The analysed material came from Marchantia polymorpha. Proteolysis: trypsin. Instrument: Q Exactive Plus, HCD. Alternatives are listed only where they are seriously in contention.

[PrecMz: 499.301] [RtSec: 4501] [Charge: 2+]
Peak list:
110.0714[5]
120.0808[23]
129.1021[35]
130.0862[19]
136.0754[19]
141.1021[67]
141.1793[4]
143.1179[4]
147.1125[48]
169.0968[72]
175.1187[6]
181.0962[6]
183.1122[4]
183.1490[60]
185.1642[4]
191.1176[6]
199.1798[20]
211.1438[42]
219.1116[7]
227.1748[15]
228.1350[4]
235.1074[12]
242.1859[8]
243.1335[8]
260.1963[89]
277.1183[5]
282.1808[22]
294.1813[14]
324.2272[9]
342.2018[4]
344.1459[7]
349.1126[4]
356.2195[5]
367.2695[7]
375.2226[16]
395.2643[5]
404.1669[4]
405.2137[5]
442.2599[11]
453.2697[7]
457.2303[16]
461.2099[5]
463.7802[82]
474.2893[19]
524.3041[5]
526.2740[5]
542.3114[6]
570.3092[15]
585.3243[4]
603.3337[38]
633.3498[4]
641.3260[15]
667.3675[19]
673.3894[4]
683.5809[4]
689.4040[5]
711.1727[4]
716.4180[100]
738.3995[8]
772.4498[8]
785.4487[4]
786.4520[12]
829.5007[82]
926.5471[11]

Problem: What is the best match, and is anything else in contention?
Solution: APLLEVDLK [99%]

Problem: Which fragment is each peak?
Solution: 129.1021 = y1-H2O | 130.0862 = y1-NH3 | 141.1021 = a2 | 147.1125 = y1 | 169.0968 = b2 | 183.1490 = int. PL-CO | 199.1798 = int. LL-CO | 211.1438 = int. PL | 227.1748 = int. LL | 242.1859 = y2-H2O | 243.1335 = int. LE | 260.1963 = y2 | 282.1808 = b3 | 324.2272 = int. PLL | 342.2018 = int. LEV | 344.1459 = int. EVD | 356.2195 = int. LLE | 367.2695 = a4 | 375.2226 = y3 | 395.2643 = b4 | 453.2697 = int. PLLE | 457.2303 = int. LEVD | 463.7802 = y8++ | 474.2893 = y4 | 524.3041 = b5 | 585.3243 = y5-H2O | 603.3337 = y5 | 667.3675 = int. PLLEVD | 716.4180 = y6 | 738.3995 = b7 | 829.5007 = y7 | 926.5471 = y8

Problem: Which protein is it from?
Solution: 5'-nucleotidase (Mp_6g21370, A0AAF6BUH6), residues 417 to 425; number of other genes with the same peptide: 1.